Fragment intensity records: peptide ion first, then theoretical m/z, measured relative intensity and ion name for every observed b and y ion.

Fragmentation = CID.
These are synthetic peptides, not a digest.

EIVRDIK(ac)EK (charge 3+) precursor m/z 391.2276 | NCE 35
223.634[20] <y3++>
276.155[90] <y2>
280.176[20] <y4++>
342.202[10] <b3>
415.740[400] <y6++>
446.261[999] <y3>
465.274[70] <y7++>
513.285[100] <b8++>
559.345[10] <y4>
674.372[10] <y5>

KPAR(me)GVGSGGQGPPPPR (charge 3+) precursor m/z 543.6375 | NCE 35
175.119[20] <y1>
226.155[30] <b2>
233.642[60] <y4++>
272.172[40] <y2>
282.169[300] <y5++>
297.192[10] <b3>
310.679[40] <y6++>
312.203[20] <b6++>
340.714[20] <b7++>
369.224[220] <y3>
374.709[20] <y7++>
384.230[40] <b8++>
403.219[20] <y8++>
412.741[60] <b9++>
441.251[160] <b10++>
466.277[460] <y4>
467.309[130] <b4>
475.246[30] <y10++>
503.757[40] <y11++>
505.281[669] <b11++>
524.330[40] <b5>
533.791[999] <b12++>
553.291[20] <y12++>
563.330[749] <y5>
581.802[10] <y13++>
582.318[260] <b13++>
620.352[659] <y6>
623.399[30] <b6>
630.844[170] <b14++>
666.860[20] <y14++>
679.370[60] <b15++>
680.420[40] <b7>
702.379[80] <y15++>
727.897[40] <b16++>
748.410[30] <y7>
750.905[529] <y16++>
767.452[30] <b8>
805.432[20] <y8>
824.474[40] <b9>
862.453[20] <y9>
881.495[110] <b10>
1006.506[10] <y11>
1009.554[80] <b11>
1066.575[130] <b12>

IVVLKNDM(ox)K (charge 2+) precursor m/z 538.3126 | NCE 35
213.160[500] <b2>
277.207[30] <b5++>
294.148[190] <y2>
312.228[300] <b3>
326.160[50] <y5++>
382.702[30] <y6++>
391.742[20] <b7++>
409.175[240] <y3>
425.312[230] <b4>
432.236[959] <y7++>
465.260[50] <b8++>
481.771[709] <y8++>
523.218[100] <y4>
553.407[60] <b5>
651.313[500] <y5>
667.450[160] <b6>
764.397[729] <y6>
782.477[220] <b7>
863.466[999] <y7>
929.512[90] <b8>
962.534[50] <y8>

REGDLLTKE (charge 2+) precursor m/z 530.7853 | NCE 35
276.155[220] <y2>
286.151[20] <b2>
343.172[40] <b3>
359.703[30] <y6++>
377.203[200] <y3>
393.211[40] <b7++>
457.259[30] <b8++>
458.199[490] <b4>
490.287[50] <y4>
571.283[130] <b5>
603.371[280] <y5>
684.367[859] <b6>
775.420[10] <y7>
785.415[999] <b7>
904.462[20] <y8>
913.510[180] <b8>

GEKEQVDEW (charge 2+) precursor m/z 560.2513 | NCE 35
187.071[50] <b2>
205.097[490] <y1>
315.166[70] <b3>
334.140[110] <y2>
444.209[150] <b4>
449.167[480] <y3>
458.206[90] <b8++>
467.219[20] <y7++>
531.741[30] <y8++>
548.235[250] <y4>
572.267[230] <b5>
671.336[909] <b6>
676.294[150] <y5>
786.363[380] <b7>
805.336[190] <y6>
915.405[999] <b8>
933.431[220] <y7>

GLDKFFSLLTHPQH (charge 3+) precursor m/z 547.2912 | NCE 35
156.077[50] <y1>
171.113[20] <b2>
259.627[110] <y4++>
284.135[40] <y2>
286.140[40] <b3>
310.151[120] <y5++>
366.693[140] <y6++>
381.188[579] <y3>
414.235[60] <b4>
423.235[60] <y7++>
454.747[20] <b8++>
466.751[60] <y8++>
511.289[30] <b9++>
518.247[150] <y4>
540.285[20] <y9++>
561.303[130] <b5>
613.819[280] <y10++>
619.295[589] <y5>
630.343[150] <b11++>
677.867[230] <y11++>
678.869[70] <b12++>
708.372[80] <b6>
732.379[320] <y6>
735.380[549] <y12++>
742.898[999] <b13++>
795.404[170] <b7>
845.463[60] <y7>
908.488[350] <b8>
932.495[60] <y8>
1021.572[100] <b9>
1079.563[20] <y9>
1122.619[100] <b10>
1259.678[20] <b11>

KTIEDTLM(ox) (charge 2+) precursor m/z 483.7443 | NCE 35
166.053[390] <y1>
230.150[20] <b2>
279.137[80] <y2>
343.234[90] <b3>
380.185[80] <y3>
472.277[220] <b4>
495.212[110] <y4>
587.304[120] <b5>
624.255[120] <y5>
688.351[90] <b6>
737.339[30] <y6>
801.435[999] <b7>

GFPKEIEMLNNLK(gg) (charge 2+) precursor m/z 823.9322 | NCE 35
261.156[160] <y1>
374.240[130] <y2>
430.245[10] <b4>
488.283[100] <y3>
559.287[40] <b5>
580.294[10] <b10++>
602.326[280] <y4>
637.316[30] <b11++>
672.372[160] <b6>
673.361[50] <y10++>
693.858[40] <b12++>
715.410[190] <y5>
721.887[999] <y11++>
795.421[90] <y12++>
801.414[200] <b7>
846.450[160] <y6>
932.455[140] <b8>
975.493[160] <y7>
1045.539[340] <b9>
1088.577[50] <y8>
1159.582[120] <b10>
1217.620[60] <y9>
1273.625[90] <b11>
1345.714[10] <y10>
1386.709[340] <b12>
1442.767[30] <y11>

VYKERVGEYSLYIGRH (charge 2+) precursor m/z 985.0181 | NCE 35
520.277[20] <b4>
645.347[10] <y5>
647.333[20] <y11++>
662.848[10] <b11++>
676.378[60] <b5>
725.383[150] <y12++>
744.380[30] <b12++>
758.431[40] <y6>
775.446[20] <b6>
789.905[20] <y13++>
800.922[30] <b13++>
829.433[10] <b14++>
832.468[20] <b7>
845.463[60] <y7>
853.952[30] <y14++>
907.483[999] <b15++>
935.484[40] <y15++>
961.510[200] <b8>
1008.526[170] <y8>
1124.573[30] <b9>
1137.569[10] <y9>
1194.590[80] <y10>
1211.605[10] <b10>
1293.659[80] <y11>
1324.690[50] <b11>
1487.753[60] <b12>
1600.837[60] <b13>
1657.858[50] <b14>

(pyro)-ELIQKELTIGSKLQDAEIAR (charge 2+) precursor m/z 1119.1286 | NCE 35
338.207[10] <b3>
359.240[40] <y3>
466.266[40] <b4>
559.320[380] <y5>
594.361[20] <b5>
674.347[70] <y6>
723.404[160] <b6>
802.405[180] <y7>
822.452[30] <y15++>
836.488[100] <b7>
875.491[10] <b16++>
886.499[130] <y16++>
915.489[240] <y8>
937.535[50] <b8>
940.012[10] <b17++>
950.529[90] <y17++>
996.554[20] <b18++>
1007.071[70] <y18++>
1032.073[30] <b19++>
1043.584[160] <y9>
1050.619[80] <b9>
1063.613[50] <y19++>
1107.641[20] <b10>
1130.616[190] <y10>
1187.638[999] <y11>
1194.673[20] <b11>
1300.722[290] <y12>
1322.768[70] <b12>
1401.770[440] <y13>
1435.852[80] <b13>
1514.854[340] <y14>
1563.911[50] <b14>
1643.896[160] <y15>
1678.937[260] <b15>
1749.974[20] <b16>
1771.991[40] <y16>
1879.017[40] <b17>
1992.101[20] <b18>

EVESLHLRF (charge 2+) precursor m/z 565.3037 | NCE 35
229.118[67] <b2>
286.669[67] <y4++>
322.187[333] <y2>
386.727[133] <y6++>
435.271[400] <y3>
451.248[266] <y7++>
482.764[999] <b8++>
500.782[200] <y8++>
572.330[666] <y4>
685.414[133] <y5>
695.336[133] <b6>
772.446[466] <y6>
808.420[133] <b7>
901.489[333] <y7>

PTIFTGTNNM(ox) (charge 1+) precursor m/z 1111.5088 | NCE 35
394.139[40] <y3>
459.260[20] <b4>
495.187[90] <y4>
552.208[190] <y5>
560.308[150] <b5>
617.329[150] <b6>
653.256[929] <y6>
718.377[180] <b7>
800.324[999] <y7>
832.420[450] <b8>
913.408[430] <y8>
946.463[669] <b9>
1014.456[80] <y9>